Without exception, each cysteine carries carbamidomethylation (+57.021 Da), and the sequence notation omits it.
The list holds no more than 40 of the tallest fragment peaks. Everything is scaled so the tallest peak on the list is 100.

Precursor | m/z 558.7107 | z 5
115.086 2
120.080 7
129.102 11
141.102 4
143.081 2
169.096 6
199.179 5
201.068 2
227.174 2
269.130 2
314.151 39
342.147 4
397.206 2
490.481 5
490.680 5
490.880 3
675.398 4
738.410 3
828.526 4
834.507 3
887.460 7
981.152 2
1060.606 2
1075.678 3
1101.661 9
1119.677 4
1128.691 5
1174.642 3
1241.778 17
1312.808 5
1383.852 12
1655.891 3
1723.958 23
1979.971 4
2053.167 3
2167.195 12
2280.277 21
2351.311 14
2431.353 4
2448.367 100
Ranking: unidentified
Observed mass: 2788.517 Da

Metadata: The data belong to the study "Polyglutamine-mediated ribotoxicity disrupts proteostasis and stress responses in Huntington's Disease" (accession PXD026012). The study's record names Homo sapiens and Mus musculus. The digest was prepared with trypsin. Fragment m/z values are singly charged equivalents where a charge could be assigned, and as recorded otherwise.